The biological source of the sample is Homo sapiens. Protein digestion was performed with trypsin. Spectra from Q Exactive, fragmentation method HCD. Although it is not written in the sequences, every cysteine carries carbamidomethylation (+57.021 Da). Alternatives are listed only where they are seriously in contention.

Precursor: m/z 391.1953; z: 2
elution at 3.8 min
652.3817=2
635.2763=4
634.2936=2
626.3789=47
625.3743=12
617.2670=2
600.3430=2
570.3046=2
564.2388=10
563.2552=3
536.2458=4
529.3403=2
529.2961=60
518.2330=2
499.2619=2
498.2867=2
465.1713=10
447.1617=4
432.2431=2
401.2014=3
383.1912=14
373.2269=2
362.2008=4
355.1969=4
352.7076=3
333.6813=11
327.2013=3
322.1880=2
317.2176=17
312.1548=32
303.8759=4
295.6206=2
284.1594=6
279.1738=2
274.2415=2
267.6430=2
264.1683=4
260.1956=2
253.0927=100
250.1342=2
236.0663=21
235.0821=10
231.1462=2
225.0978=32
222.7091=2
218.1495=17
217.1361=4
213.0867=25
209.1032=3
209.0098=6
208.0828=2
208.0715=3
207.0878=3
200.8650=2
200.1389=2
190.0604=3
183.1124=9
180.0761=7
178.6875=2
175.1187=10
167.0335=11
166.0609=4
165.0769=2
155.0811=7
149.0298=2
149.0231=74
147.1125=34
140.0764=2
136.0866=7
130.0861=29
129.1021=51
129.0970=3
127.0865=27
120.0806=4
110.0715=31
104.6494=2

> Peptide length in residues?
Its length is 7 residues.

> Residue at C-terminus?
K, that is, lysine.

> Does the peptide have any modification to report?
No, there is none to report.

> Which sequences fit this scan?
DHPDVAK (prob. 99%)

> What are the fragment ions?
253.09 = b2+, 529.30 = y5+, 129.10 = y1-H2O+, 147.11 = y1+, 312.15 = internal PDV, 225.10 = a2+, 110.07 = H immonium, 130.09 = y1-NH3+, 213.09 = internal PD, 317.22 = y3+, 218.15 = y2+, 383.19 = internal PDVA, 333.68 = y6++, 564.24 = b5+, 235.08 = b2-H2O+, 465.17 = b4+, 536.25 = a5+, 635.28 = b6+, 447.16 = b4-H2O+, 617.27 = b6-H2O+, 432.24 = y4+, 200.14 = y2-H2O+

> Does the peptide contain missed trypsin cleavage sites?
No missed cleavages.